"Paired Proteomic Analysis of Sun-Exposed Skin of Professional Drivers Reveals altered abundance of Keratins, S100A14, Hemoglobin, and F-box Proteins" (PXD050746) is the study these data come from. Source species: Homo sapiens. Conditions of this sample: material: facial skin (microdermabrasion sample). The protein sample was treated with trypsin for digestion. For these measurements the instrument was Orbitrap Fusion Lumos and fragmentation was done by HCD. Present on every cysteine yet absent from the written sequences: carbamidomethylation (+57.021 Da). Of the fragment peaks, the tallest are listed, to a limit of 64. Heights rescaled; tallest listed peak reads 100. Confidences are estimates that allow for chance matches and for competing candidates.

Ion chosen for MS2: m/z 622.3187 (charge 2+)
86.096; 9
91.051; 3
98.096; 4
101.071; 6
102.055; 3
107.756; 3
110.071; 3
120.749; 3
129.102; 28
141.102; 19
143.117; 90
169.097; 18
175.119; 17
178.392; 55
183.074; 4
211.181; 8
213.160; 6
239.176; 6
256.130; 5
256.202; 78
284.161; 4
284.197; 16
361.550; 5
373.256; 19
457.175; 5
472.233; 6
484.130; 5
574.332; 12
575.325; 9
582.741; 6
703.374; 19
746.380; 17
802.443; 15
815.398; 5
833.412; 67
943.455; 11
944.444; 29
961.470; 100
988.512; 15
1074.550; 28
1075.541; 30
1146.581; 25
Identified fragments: {"y(1)": 175.119, "y(5)": 574.332, "y(6)": 703.374, "y(7)": 802.443, "y(9)": 988.512, "y(10)": 1075.541, "y(11)": 1146.581, "b(2)": 169.097, "b(3)": 256.130, "a(2)": 141.102, "immonium L/I": 86.096, "immonium Q": 101.071, "immonium E": 102.055}
Best match: PASGEVEASQLR (99%)
Molecular formula: C51H86N16O20 | Calculated monoisotopic mass: 1242.6204 Da | Mass error: +1.9 ppm | Share of listed intensity explained: 23% | Cleavages seen: 7 of 11 | Protein match: Transmembrane protein 40 (TMEM40, Q8WWA1) | Neutral mass: 1242.623 Da